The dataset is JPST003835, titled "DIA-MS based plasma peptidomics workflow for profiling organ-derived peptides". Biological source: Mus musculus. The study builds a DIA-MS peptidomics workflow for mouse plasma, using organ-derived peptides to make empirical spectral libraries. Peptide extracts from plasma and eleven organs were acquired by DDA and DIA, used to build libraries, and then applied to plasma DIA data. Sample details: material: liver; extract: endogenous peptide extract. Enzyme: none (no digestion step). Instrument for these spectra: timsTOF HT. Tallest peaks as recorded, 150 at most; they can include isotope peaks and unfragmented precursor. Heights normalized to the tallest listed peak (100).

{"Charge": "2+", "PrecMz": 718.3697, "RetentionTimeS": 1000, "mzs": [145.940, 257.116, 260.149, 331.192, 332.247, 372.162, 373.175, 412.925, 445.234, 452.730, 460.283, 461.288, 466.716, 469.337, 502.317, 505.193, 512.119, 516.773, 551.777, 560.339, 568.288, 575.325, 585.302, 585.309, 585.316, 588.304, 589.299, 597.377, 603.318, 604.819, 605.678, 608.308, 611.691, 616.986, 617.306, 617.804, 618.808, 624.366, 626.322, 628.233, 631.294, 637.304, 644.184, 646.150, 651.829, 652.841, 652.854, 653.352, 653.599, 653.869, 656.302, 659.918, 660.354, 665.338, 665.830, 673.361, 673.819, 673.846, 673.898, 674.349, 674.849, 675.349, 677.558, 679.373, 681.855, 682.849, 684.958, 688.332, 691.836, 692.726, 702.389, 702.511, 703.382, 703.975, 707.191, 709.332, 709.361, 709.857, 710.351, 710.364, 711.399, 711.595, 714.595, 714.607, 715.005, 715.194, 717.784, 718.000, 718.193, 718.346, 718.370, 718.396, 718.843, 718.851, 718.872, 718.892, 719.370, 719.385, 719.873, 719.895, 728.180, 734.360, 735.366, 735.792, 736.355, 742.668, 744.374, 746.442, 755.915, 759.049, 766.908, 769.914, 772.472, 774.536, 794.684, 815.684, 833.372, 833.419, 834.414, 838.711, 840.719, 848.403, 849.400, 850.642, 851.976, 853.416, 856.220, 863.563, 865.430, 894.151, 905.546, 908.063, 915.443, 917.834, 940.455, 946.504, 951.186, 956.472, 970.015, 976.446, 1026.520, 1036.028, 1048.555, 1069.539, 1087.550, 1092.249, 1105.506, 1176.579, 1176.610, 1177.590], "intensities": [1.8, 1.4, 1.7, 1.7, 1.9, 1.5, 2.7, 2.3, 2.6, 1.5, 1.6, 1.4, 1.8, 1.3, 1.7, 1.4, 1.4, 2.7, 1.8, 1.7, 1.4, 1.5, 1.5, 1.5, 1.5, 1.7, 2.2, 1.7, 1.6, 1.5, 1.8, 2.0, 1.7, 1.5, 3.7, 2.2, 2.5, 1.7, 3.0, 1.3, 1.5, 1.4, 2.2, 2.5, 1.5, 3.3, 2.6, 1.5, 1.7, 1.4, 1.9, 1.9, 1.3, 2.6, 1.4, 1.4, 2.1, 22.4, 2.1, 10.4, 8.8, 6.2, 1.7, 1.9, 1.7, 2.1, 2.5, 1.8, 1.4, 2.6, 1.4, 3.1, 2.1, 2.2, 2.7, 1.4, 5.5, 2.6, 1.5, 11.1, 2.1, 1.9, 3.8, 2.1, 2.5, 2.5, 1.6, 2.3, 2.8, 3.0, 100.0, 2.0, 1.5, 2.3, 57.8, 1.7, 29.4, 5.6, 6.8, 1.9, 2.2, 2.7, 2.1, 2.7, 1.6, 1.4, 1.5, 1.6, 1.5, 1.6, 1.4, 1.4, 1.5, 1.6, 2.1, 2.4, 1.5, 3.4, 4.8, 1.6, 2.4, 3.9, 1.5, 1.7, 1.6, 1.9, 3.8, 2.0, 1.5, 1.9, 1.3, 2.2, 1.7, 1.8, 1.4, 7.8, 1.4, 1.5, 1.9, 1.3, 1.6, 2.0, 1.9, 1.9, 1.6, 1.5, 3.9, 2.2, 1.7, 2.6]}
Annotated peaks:
- 460.283: y(4)
- 833.419: y(7) +MNQ
- 946.504: y(8) +I
- 652.854: y(11)++ +KET
- 603.318: b(5)
- 734.360: b(6) +M
- 848.403: b(7) +N
- 1105.506: b(9) +QE
- 617.306: b(10)++ +K
- 673.846: b(11)++ +L
- 372.162: b(3)-NH3
- 585.309: b(5)-H2O
- 665.338: b(11)-NH3++
- 575.325: a(5)
- 709.361: p-H2O++
- 718.370: p++
- 617.804: b(10)++ 13C
- 653.352: y(11)++ 13C
- 674.349: b(11)++ 13C
- 674.849: b(11)++ 13C2
- 675.349: b(11)++ 13C3
- 709.857: p-H2O++ 13C
- 735.366: b(6) 13C
- 849.400: b(7) 13C
Best hit: MKETIMNQEKLA (confidence 99%)
Theoretical neutral mass: 1434.7211 Da
Share of listed intensity explained: 37%
Bonds covered: 9 of 11
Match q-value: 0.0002
Protein's organism: Mus musculus